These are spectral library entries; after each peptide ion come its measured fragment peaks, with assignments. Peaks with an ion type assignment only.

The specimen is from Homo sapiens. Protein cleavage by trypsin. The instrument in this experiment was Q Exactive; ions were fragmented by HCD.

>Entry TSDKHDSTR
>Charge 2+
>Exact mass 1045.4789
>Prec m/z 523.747
         m/e           RA        label
======================================
     110.072         0.08   immonium H
     161.092         0.12          a2+
     175.119         0.13          y1+
     189.087         0.13          b2+
     244.129         0.16      int. DK
     286.105         0.06      b3-H2O+
     304.115         0.04          b3+
     308.146         0.11         y5++
     363.199         0.38          y3+
     363.682         0.04     y6-NH3++
     372.193         0.12         y6++
     429.709         0.10         y7++
     473.222         0.14         y8++
     478.224         0.39          y4+
     514.742         0.07 precursor-H2O++
     551.257         0.11      b5-H2O+
     615.284         1.00          y5+
     684.295         0.05          b6+
     743.374         0.15          y6+
     858.408         0.22          y7+
     945.436         0.05          y8+
Reliability: 0.99

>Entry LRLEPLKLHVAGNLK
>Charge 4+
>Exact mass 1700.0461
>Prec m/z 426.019
         m/e           RA        label
======================================
     102.055         0.16   immonium E
     110.072         0.40   immonium H
     129.102         0.80      y1-H2O+
     130.086         0.32      y1-NH3+
     147.113         0.31          y1+
     243.109         0.27     int. AGN
     251.150         0.15      int. LH
     253.166         0.43      b2-NH3+
     260.197         0.17          y2+
     270.192         0.39          b2+
     355.281         0.11          a3+
     356.192         0.20    int. AGNL
     369.716         0.15         y7++
     383.276         0.23          b3+
     431.262         0.34          y4+
     473.318         0.14     b8-H2O++
     484.326         0.28          a4+
     490.306         0.17         y9++
     502.298         1.00          y5+
     512.320         0.94          b4+
     541.847         0.12     b9-H2O++
     546.846         0.14        y10++
     550.850         0.87         b9++
     601.367         0.34          y6+
     609.371         0.11          b5+
     721.431         0.13        b13++
     722.450         0.17          b6+
     738.427         0.23          y7+
     851.516         0.18          y8+
Reliability: 0.99

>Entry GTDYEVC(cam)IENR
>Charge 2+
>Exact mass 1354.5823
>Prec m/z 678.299
         m/e           RA        label
======================================
     131.082         0.11          a2+
     136.076         0.47   immonium Y
     141.066         0.28      b2-H2O+
     159.077         0.07          b2+
     175.119         0.16          y1+
     251.103         0.28   int. DY-CO
     256.092         0.36      b3-H2O+
     265.118         0.08   int. YE-CO
     274.101         0.20          b3+
     279.097         0.12      int. DY
     289.162         0.24          y2+
     293.112         0.16      int. YE
     408.139         0.09     int. DYE
     418.205         0.22          y3+
     531.287         0.23          y4+
     674.291         0.08      y5-NH3+
     691.319         0.96          y5+
     790.387         1.00          y6+
     901.417         0.09      y7-H2O+
     919.429         0.83          y7+
    1082.493         0.29          y8+
    1197.516         0.21          y9+
Reliability: 0.99

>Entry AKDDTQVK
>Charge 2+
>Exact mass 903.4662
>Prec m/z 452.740
         m/e           RA        label
======================================
     101.071         0.02   immonium Q
     101.108         0.01   immonium K
     129.102         1.00      y1-H2O+
     130.086         0.06      y1-NH3+
     147.112         0.08          y1+
     183.112         0.03      b2-NH3+
     200.138         0.05          b2+
     246.181         0.03          y2+
     314.097         0.01 int. DDT-H2O
     332.107         0.01     int. DDT
     356.228         0.01      y3-H2O+
     460.166         0.03    int. DDTQ
     475.289         0.04          y4+
     531.242         0.01          b5+
     590.315         0.03          y5+
     687.329         0.01      y6-H2O+
     705.340         0.21          y6+
Reliability: 0.99

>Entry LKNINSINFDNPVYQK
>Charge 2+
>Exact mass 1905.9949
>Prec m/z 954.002
         m/e           RA        label
======================================
     129.102         1.00      y1-H2O+
     130.086         0.12      y1-NH3+
     136.076         0.17   immonium Y
     147.113         0.23          y1+
     242.186         0.32          b2+
     257.161         0.13      y2-H2O+
     258.144         0.20      y2-NH3+
     275.171         0.16          y2+
     356.229         0.38          b3+
     438.234         0.42          y3+
     469.314         0.12          b4+
     634.356         0.49          y5+
     748.399         0.27          y6+
     863.431         0.13          y7+
    1010.492         0.13          y8+
    1124.537         0.35          y9+
    1237.619         0.11         y10+
    1273.653         0.14         b11+
    1324.649         0.18         y11+
    1438.699         0.27         y12+
Reliability: 0.99